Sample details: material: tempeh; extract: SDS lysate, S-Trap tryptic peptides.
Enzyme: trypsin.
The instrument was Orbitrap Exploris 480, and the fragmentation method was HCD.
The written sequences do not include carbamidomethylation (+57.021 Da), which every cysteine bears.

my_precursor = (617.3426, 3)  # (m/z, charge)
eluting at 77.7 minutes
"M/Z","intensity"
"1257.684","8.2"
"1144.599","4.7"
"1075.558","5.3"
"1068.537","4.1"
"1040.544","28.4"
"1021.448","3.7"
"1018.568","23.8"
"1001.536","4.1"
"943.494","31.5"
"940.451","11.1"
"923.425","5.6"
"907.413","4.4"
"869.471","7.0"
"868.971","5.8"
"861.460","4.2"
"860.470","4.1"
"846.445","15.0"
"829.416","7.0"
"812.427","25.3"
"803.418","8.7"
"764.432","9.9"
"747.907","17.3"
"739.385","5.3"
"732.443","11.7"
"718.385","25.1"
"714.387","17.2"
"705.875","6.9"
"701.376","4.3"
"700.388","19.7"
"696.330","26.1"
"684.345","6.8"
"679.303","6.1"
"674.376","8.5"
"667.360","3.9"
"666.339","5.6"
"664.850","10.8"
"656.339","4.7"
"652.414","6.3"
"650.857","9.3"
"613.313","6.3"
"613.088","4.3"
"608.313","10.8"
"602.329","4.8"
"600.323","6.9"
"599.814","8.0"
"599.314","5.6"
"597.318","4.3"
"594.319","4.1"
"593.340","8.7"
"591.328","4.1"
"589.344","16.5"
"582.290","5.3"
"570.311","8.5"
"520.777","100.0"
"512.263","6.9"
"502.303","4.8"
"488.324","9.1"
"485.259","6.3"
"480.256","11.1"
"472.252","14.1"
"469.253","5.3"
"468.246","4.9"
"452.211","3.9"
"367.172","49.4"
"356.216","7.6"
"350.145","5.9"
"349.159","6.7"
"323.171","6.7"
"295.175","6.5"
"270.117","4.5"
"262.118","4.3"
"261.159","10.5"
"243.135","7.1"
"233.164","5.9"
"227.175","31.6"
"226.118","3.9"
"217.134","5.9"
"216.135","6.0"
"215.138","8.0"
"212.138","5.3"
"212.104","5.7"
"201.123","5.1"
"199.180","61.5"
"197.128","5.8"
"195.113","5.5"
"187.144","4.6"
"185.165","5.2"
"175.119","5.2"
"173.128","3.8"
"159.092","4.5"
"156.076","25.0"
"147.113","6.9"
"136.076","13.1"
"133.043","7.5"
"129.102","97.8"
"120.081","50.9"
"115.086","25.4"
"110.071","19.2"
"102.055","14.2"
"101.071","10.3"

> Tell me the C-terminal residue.
That is histidine (H).

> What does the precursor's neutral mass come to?
First m/z − 1.00728, then × 3: 1849.006 Da.

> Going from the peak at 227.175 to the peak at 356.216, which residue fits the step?
The gap equals 129.041 and corresponds to glutamate (E), which has a residue mass of 129.043.

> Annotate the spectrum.
156.076 y1; 270.117 y2; 367.172 y3; 480.256 y4; 593.340 y5; 1018.568 y9; 674.376 y12^2+; 747.907 y13^2+; 812.427 y14^2+; 868.971 y15^2+; 227.175 b2; 356.216 b3; 1144.599 b10; 1257.684 b11; 349.159 y3-H2O; 350.145 y3-NH3; 1001.536 y9-NH3; 803.418 y14-H2O^2+; 599.314 b5-H2O; 199.180 a2; 102.055 immonium E; 110.071 immonium H; 120.081 immonium F; 869.471 y15^2+ iso1

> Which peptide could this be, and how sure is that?
1. ILEFNSKPNTLLLPNH	high